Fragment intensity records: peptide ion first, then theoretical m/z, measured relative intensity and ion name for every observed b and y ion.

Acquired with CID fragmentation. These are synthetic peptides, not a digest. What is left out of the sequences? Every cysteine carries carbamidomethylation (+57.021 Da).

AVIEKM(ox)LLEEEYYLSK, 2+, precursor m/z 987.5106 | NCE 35
284.197(5)[b3]  347.229(24)[y3]  413.239(18)[b4]  457.773(1)[b8^2]  510.292(32)[y4]
530.745(1)[y8^2]  541.334(17)[b5]  587.287(7)[y9^2]  651.336(14)[b11^2]  673.356(54)[y5]
688.370(23)[b6]  717.347(2)[y11^2]  732.868(12)[b12^2]  781.395(67)[y12^2]  801.454(32)[b7]
802.398(69)[y6]  814.400(21)[b13^2]  845.916(42)[y13^2]  870.942(34)[b14^2]  902.458(85)[y14^2]
914.458(66)[b15^2]  914.538(66)[b8]  931.441(86)[y7]  1043.581(37)[b9]  1060.483(100)[y8]
1172.623(18)[b10]  1173.567(98)[y9]  1286.651(59)[y10]  1301.666(27)[b11]  1433.687(74)[y11]
1464.729(26)[b12]  1561.782(20)[y12]  1627.792(20)[b13]  1690.824(7)[y13]  1740.876(19)[b14]
1803.908(3)[y14]  1827.908(6)[b15]

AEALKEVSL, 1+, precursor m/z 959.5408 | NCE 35
272.124(2)[b3]  318.202(1)[y3]  385.208(10)[b4]  447.245(1)[y4]  513.303(8)[b5]
575.340(9)[y5]  642.346(32)[b6]  688.424(5)[y6]  741.414(100)[b7]  759.461(10)[y7]
828.446(37)[b8]  888.504(1)[y8]

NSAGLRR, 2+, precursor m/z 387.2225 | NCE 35
175.119(100)[y1]  202.082(50)[b2]  251.166(10)[y4^2]  273.119(19)[b3]  286.685(39)[y5^2]
300.167(6)[b6^2]  330.141(56)[b4]  330.201(56)[y6^2]  331.220(21)[y2]  443.225(4)[b5]
444.304(13)[y3]  501.326(33)[y4]  572.363(32)[y5]  599.326(83)[b6]  659.395(6)[y6]

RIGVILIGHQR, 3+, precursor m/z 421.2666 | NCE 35
152.092(1)[y2^2]  175.119(7)[y1]  213.645(3)[b4^2]  220.622(14)[y3^2]  249.133(19)[y4^2]
270.187(3)[b5^2]  270.192(3)[b2]  303.178(12)[y2]  305.675(28)[y5^2]  326.729(15)[b6^2]
327.214(15)[b3]  362.217(15)[y6^2]  383.271(17)[b7^2]  411.782(65)[b8^2]  418.759(1)[y7^2]
426.282(13)[b4]  440.236(22)[y3]  468.293(2)[y8^2]  480.311(11)[b9^2]  497.258(100)[y4]
539.366(75)[b5]  544.340(12)[b10^2]  553.346(8)[y10^2]  610.342(41)[y5]  652.450(73)[b6]
723.426(7)[y6]  765.535(7)[b7]  822.556(4)[b8]  836.510(1)[y7]  959.615(1)[b9]

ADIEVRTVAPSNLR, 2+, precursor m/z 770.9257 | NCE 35
288.203(1)[y2]  300.155(1)[b3]  393.211(1)[b7^2]  402.246(1)[y3]  429.198(1)[b4]
429.246(1)[y8^2]  442.745(1)[b8^2]  478.264(1)[b9^2]  489.278(1)[y4]  507.296(1)[y9^2]
528.266(1)[b5]  556.830(32)[y10^2]  570.306(1)[b11^2]  586.331(5)[y5]  621.352(1)[y11^2]
627.328(1)[b12^2]  657.368(5)[y6]  677.894(100)[y12^2]  684.367(1)[b6]  735.407(1)[y13^2]
756.436(2)[y7]  785.415(1)[b7]  857.484(6)[y8]  884.484(2)[b8]  955.521(5)[b9]
1013.585(1)[y9]  1052.573(1)[b10]  1112.653(1)[y10]  1139.605(1)[b11]  1253.648(1)[b12]
1366.733(1)[b13]

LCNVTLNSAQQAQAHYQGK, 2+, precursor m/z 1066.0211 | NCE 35
332.193(7)[y3]  388.165(8)[b3]  487.233(15)[b4]  495.256(42)[y4]  515.757(1)[y9^2]
579.786(1)[y10^2]  588.281(9)[b5]  615.305(6)[y11^2]  632.315(47)[y5]  658.821(1)[y12^2]
701.365(15)[b6]  703.352(52)[y6]  772.384(5)[y14^2]  815.408(20)[b7]  818.897(3)[b15^2]
822.908(24)[y15^2]  831.411(32)[y7]  872.442(8)[y16^2]  900.428(5)[b16^2]  902.440(73)[b8]
902.448(73)[y8]  929.464(38)[y17^2]  964.458(10)[b17^2]  973.477(11)[b9]  1009.479(13)[y18^2]
1030.506(42)[y9]  1101.536(11)[b10]  1158.565(30)[y10]  1229.594(57)[b11]  1229.602(57)[y11]
1300.631(20)[b12]  1316.634(67)[y12]  1428.690(15)[b13]  1430.677(100)[y13]  1499.727(12)[b14]
1543.761(34)[y14]  1636.786(28)[b15]  1644.809(53)[y15]  1743.877(2)[y16]  1799.849(19)[b16]
1857.920(2)[y17]  1927.908(5)[b17]  1984.929(1)[b18]

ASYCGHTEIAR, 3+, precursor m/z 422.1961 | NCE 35
159.076(12)[b2]  175.119(1)[y1]  180.124(1)[y3^2]  244.645(1)[y4^2]  246.156(1)[y2]
295.169(1)[y5^2]  322.140(1)[b3]  338.629(1)[b6^2]  359.240(2)[y3]  363.698(7)[y6^2]
389.153(1)[b7^2]  392.209(13)[y7^2]  453.674(1)[b8^2]  472.224(23)[y8^2]  482.170(2)[b4]
488.283(1)[y4]  539.192(1)[b5]  545.735(5)[b10^2]  553.756(100)[y9^2]  589.330(3)[y5]
597.272(33)[y10^2]  676.251(1)[b6]  726.389(1)[y6]  783.411(1)[y7]  906.341(1)[b8]
943.441(1)[y8]  1019.425(1)[b9]

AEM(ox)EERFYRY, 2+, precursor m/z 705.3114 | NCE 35
201.087(1)[b2]  338.182(6)[y2]  348.122(2)[b3]  381.658(1)[b6^2]  402.711(37)[y5^2]
455.192(1)[b7^2]  467.233(100)[y6^2]  477.165(2)[b4]  501.246(9)[y3]  531.754(6)[y7^2]
536.724(1)[b8^2]  614.774(41)[b9^2]  648.314(18)[y4]  669.793(3)[y9^2]  762.309(4)[b6]
804.415(10)[y5]  909.377(4)[b7]  933.458(2)[y6]  1062.500(1)[y7]  1072.440(6)[b8]
1228.542(1)[b9]

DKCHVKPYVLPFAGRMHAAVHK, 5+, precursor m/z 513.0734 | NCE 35
147.113(1)[y1]  152.097(1)[y4^3]  175.776(1)[y5^3]  181.078(1)[b4^3]  192.124(1)[y3^2]
214.101(1)[b5^3]  227.642(1)[y4^2]  244.129(1)[b2]  263.161(2)[y5^2]  265.143(1)[y7^3]
271.113(1)[b4^2]  284.172(1)[y2]  289.150(1)[b7^3]  317.176(1)[y8^3]  320.647(1)[b5^2]
331.690(1)[y6^2]  359.863(4)[y10^3]  376.527(4)[b9^3]  383.240(2)[y3]  384.695(9)[b6^2]
397.211(1)[y7^2]  404.160(2)[b3]  408.885(4)[y11^3]  414.222(24)[b10^3]  433.221(2)[b7^2]
454.277(3)[y4]  475.261(3)[y8^2]  478.931(6)[y13^3]  503.772(14)[y9^2]  514.753(1)[b8^2]
525.314(4)[y5]  538.282(1)[b14^3]  539.290(26)[y10^2]  541.219(11)[b4]  564.287(61)[b9^2]
590.315(1)[b15^3]  598.659(15)[y16^3]  612.825(42)[y11^2]  620.829(100)[b10^2]  633.996(2)[b16^3]
640.287(15)[b5]  641.358(8)[y17^3]  661.351(96)[y12^2]  662.373(24)[y6]  669.355(7)[b11^2]
674.380(2)[y18^3]  679.682(14)[b17^3]  703.361(1)[b18^3]  717.893(2)[y13^2]  720.067(1)[y19^3]
727.040(3)[b19^3]  742.890(7)[b12^2]  760.063(4)[b20^3]  767.427(2)[y14^2]  768.382(3)[b6]
778.408(1)[b13^2]  793.414(1)[y7]  816.109(1)[y21^3]  848.959(1)[y15^2]  865.435(1)[b7]
884.969(1)[b15^2]  897.485(1)[y16^2]  949.515(1)[y8]  950.490(1)[b16^2]  1028.498(1)[b8]
1054.538(1)[b18^2]  1079.596(1)[y19^2]  1090.056(1)[b19^2]  1127.567(1)[b9]  1240.651(1)[b10]

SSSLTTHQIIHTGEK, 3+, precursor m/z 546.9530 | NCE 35
175.071(4)[b2]  262.103(1)[b3]  286.145(2)[y5^2]  333.177(1)[y3]  342.687(1)[y6^2]
375.187(1)[b4]  399.229(1)[y7^2]  421.704(1)[b8^2]  434.225(3)[y4]  463.259(1)[y8^2]
476.235(1)[b5]  478.246(1)[b9^2]  531.788(7)[y9^2]  534.788(1)[b10^2]  571.283(8)[y5]
577.283(1)[b6]  582.312(10)[y10^2]  632.836(44)[y11^2]  653.841(2)[b12^2]  682.352(1)[b13^2]
684.367(5)[y6]  689.378(29)[y12^2]  714.342(1)[b7]  732.894(100)[y13^2]  746.873(9)[b14^2]
776.410(11)[y14^2]  797.452(1)[y7]  842.400(1)[b8]  925.510(1)[y8]  955.484(2)[b9]
1068.568(1)[b10]  1163.617(1)[y10]

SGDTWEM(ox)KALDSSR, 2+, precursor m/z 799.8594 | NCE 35
260.088(4)[b3]  262.151(3)[y2]  349.183(100)[y3]  361.135(7)[b4]  388.717(1)[y7^2]
462.234(2)[y8^2]  464.210(33)[y4]  476.197(1)[b8^2]  526.756(3)[y9^2]  547.215(8)[b5]
568.258(2)[b10^2]  577.294(40)[y5]  619.795(23)[y10^2]  625.772(2)[b11^2]  648.331(77)[y6]
669.288(2)[b12^2]  670.319(85)[y11^2]  676.257(14)[b6]  712.804(2)[b13^2]  727.833(19)[y12^2]
756.343(12)[y13^2]  776.426(39)[y7]  823.293(5)[b7]  923.461(40)[y8]  951.388(12)[b8]
1022.425(19)[b9]  1052.504(39)[y9]  1135.509(18)[b10]  1238.583(9)[y10]  1250.536(67)[b11]
1337.568(2)[b12]  1339.631(1)[y11]  1424.600(3)[b13]

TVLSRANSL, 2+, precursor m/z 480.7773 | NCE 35
201.123(36)[b2]  219.134(8)[y2]  279.174(1)[b5^2]  314.207(7)[b3]  324.177(1)[y6^2]
333.177(2)[y3]  371.714(3)[b7^2]  380.719(26)[y7^2]  401.239(4)[b4]  404.214(2)[y4]
415.230(9)[b8^2]  430.253(1)[y8^2]  557.341(5)[b5]  560.315(4)[y5]  628.378(5)[b6]
647.347(20)[y6]  742.421(16)[b7]  760.431(100)[y7]  829.453(4)[b8]  859.500(1)[y8]

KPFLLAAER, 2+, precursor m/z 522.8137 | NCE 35
175.119(16)[y1]  226.155(20)[b2]  243.657(1)[b4^2]  280.164(1)[y5^2]  300.199(1)[b5^2]
304.162(3)[y2]  371.237(1)[b7^2]  373.223(4)[b3]  375.199(12)[y3]  410.240(1)[y7^2]
446.236(35)[y4]  458.766(70)[y8^2]  486.307(14)[b4]  559.320(42)[y5]  599.392(13)[b5]
670.429(7)[b6]  672.404(48)[y6]  741.466(3)[b7]  819.472(68)[y7]  870.508(26)[b8]
916.525(100)[y8]